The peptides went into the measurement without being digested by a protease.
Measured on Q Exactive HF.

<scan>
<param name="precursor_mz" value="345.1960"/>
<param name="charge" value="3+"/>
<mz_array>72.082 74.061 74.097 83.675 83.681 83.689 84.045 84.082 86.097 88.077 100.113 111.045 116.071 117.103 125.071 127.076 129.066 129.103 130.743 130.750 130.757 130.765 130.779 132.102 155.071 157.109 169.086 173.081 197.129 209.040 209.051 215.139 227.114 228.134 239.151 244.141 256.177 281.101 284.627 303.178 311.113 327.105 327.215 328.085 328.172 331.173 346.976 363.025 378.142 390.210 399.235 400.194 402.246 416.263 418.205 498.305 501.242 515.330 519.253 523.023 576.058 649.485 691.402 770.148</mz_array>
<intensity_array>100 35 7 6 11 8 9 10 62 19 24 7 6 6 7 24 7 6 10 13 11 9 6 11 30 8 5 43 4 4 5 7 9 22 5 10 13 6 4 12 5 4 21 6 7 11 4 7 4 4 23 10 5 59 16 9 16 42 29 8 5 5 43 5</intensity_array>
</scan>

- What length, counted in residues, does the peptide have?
  A total of 9 residues.

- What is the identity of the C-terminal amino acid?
  It is leucine or isoleucine (L/I).

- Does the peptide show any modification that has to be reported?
  No.

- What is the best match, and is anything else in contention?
  SRSSTVRQI
ID confidence: 99%

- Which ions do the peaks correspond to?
  72.082 imm V | 86.097 imm L/I | 416.263 y3 | 515.330 y4 | 74.061 imm T | 519.253 b5 | 399.235 y3-NH3 | 418.205 b4 | 501.242 b5-H2O | 256.177 VR internal | 303.178 a3 | 331.173 b3 | 132.102 y1 | 400.194 b4-H2O | 244.141 b2 | 84.045 imm Q-NH3 | 498.305 y4-NH3 | 227.114 b2-NH3 | 390.210 a4

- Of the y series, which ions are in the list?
  y1, y3 and y4.

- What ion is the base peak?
  m/z 72.082 is imm V: the immonium ion of valine.

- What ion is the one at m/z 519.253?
  The identity of the m/z 519.253 peak is b5: the first 5 residues (SRSST), charge 1+.

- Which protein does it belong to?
  DDB1- and CUL4-associated factor 1 (DCAF1, Q9Y4B6), residues 766 to 774.